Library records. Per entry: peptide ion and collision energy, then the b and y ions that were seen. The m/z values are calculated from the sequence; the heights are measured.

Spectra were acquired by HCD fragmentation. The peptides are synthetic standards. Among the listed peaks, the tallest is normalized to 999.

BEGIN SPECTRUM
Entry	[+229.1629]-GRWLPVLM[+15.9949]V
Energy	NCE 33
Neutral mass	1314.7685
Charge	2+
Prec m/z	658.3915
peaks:
	118.086(30) = y1
	265.122(370) = y2
	371.732(80) = b4++
	378.206(160) = y3
	420.258(140) = b5++
	443.293(60) = b2
	469.792(470) = b6++
	526.334(999) = b7++
	574.327(200) = y5
	599.852(649) = b8++
	742.456(250) = b4
	938.577(240) = b6
	1051.661(230) = b7
END SPECTRUM

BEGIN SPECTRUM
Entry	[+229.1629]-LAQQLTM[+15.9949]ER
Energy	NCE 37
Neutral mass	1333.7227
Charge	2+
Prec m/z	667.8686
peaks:
	175.119(859) = y1
	304.162(210) = y2
	343.254(709) = b1
	414.291(490) = b2
	451.197(10) = y3
	542.350(589) = b3
	552.245(30) = y4
	665.329(30) = y5
	670.409(999) = b4
	783.493(490) = b5
	793.387(30) = y6
	884.540(320) = b6
	921.446(30) = y7
	992.483(80) = y8
	1031.576(20) = b7
	1160.618(30) = b8
END SPECTRUM

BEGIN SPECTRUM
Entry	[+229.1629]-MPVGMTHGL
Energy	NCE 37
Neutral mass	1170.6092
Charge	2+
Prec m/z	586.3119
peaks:
	132.102(180) = y1
	189.123(50) = y2
	326.182(759) = y3
	361.211(999) = b1
	427.230(120) = y4
	458.263(80) = b2
	492.254(160) = b7++
	520.765(150) = b8++
	557.332(250) = b3
	614.353(759) = b4
	745.394(679) = b5
	811.413(100) = y8
	846.442(719) = b6
END SPECTRUM

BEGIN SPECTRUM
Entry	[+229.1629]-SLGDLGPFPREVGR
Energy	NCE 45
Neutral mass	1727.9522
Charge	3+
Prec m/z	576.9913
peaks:
	175.119(250) = y1
	232.140(60) = y2
	317.202(180) = b1
	331.209(170) = y3
	357.206(60) = y6++
	430.286(100) = b2
	460.251(100) = y4
	479.267(50) = y8++
	487.308(130) = b3
	507.778(60) = y9++
	564.320(280) = y10++
	602.335(999) = b4
	635.361(20) = b10++
	650.344(20) = y12++
	706.886(20) = y13++
	713.405(20) = y6
	715.419(120) = b5
	772.440(360) = b6
	777.927(20) = b13++
	869.493(20) = b7
	1014.548(10) = y9
	1016.561(20) = b8
END SPECTRUM

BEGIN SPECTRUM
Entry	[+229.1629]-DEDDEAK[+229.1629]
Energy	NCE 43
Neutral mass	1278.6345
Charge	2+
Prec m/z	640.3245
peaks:
	345.197(999) = b1
	376.276(829) = y1
	447.313(519) = y2
	474.240(160) = b2
	576.355(360) = y3
	589.267(589) = b3
	691.382(250) = y4
	704.294(949) = b4
	833.336(350) = b5
	935.452(220) = y6
END SPECTRUM

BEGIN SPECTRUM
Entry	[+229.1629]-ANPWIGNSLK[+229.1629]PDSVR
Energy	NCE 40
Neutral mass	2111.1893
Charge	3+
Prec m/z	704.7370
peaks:
	175.119(679) = y1
	274.187(40) = y2
	301.207(450) = b1
	361.219(759) = y3
	415.250(999) = b2
	476.246(30) = y4
	512.303(190) = b3
	565.840(30) = y8++
	573.299(320) = y5
	622.862(40) = y9++
	651.372(80) = y10++
	698.382(310) = b4
	707.914(90) = y11++
	770.456(160) = b10++
	800.954(60) = y12++
	811.466(180) = b5
	849.480(190) = y13++
	868.488(70) = b6
	876.496(50) = b12++
	930.557(90) = y6
	969.546(120) = b14++
	982.531(50) = b7
	1043.641(40) = y7
	1069.563(60) = b8
	1130.673(80) = y8
	1182.647(50) = b9
	1244.716(60) = y9
	1301.737(300) = y10
	1414.822(120) = y11
	1600.901(40) = y12
END SPECTRUM

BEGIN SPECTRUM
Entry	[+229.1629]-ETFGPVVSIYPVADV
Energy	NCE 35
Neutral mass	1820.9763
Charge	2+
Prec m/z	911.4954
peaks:
	118.086(60) = y1
	233.113(60) = y2
	304.150(110) = y3
	359.213(180) = b1
	460.260(240) = b2
	500.271(609) = y5
	607.329(330) = b3
	663.335(190) = y6
	664.350(999) = b4
	761.403(80) = b5
	860.472(839) = b6
	959.540(480) = b7
	1046.572(609) = b8
	1159.656(250) = b9
	1322.719(160) = b10
END SPECTRUM

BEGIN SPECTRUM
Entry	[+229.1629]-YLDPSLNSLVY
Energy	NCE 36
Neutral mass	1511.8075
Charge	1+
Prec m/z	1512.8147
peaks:
	393.234(260) = b1
	506.318(140) = b2
	621.345(999) = b3
	718.397(30) = b4
	805.429(110) = b5
	918.513(50) = b6
	1032.556(100) = b7
	1119.588(80) = b8
	1232.672(30) = b9
END SPECTRUM

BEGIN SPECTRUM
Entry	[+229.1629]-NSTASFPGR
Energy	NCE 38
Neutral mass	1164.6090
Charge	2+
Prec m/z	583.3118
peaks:
	175.119(999) = y1
	329.193(326) = y3
	344.213(314) = b1
	431.245(191) = b2
	476.262(101) = y4
	532.293(236) = b3
	563.294(135) = y5
	603.330(303) = b4
	634.331(180) = y6
	690.362(853) = b5
	735.378(157) = y7
	822.410(382) = y8
	837.430(618) = b6
	991.505(247) = b8
END SPECTRUM